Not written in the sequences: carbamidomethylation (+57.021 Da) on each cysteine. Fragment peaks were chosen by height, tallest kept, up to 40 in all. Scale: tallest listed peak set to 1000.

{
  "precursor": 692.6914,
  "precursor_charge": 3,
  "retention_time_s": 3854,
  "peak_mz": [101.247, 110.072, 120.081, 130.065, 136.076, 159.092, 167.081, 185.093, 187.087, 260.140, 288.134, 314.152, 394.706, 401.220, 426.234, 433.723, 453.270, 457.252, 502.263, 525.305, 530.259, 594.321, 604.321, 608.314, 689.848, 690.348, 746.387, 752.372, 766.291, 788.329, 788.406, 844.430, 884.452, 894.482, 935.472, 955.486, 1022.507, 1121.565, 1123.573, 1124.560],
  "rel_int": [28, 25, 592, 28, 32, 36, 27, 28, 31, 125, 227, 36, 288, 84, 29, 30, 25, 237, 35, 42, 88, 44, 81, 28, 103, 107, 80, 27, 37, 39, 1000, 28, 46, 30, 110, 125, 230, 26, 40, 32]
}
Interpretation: TWLEPLSGAVSFPSFPAGGR
Confidence: 99%
Mods: none
Calculated monoisotopic mass: 2075.0476 Da
Bonds covered: 10 of 19
Taxon: Homo sapiens
Neutral mass: 2075.052 Da
Residues whose order the peaks leave open: T1-W2, P5-G8, P13-S14, P16-R20
Fragment annotation:
- 120.081: imm. F
- 159.092: imm. W
- 167.081: internal PS-H2O
- 185.093: internal PS
- 260.140: a2
- 288.134: b2
- 394.706: y8++
- 401.220: b3
- 426.234: internal PLSGA
- 453.270: internal LEPL
- 457.252: y5
- 502.263: a4
- 525.305: internal PLSGAV
- 530.259: b4
- 604.321: y6
- 788.406: y8
- 884.452: b8
- 935.472: y9
- 955.486: b9
- 1022.507: y10
- 1121.565: y11
- 1123.573: b11-H2O

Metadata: The sample analysed here came from Homo sapiens. Sample conditions: strain: U2OS; material: cells; method: Q Exactive HF; fraction: F6. Enzyme: trypsin. Note that fragmentation was by HCD.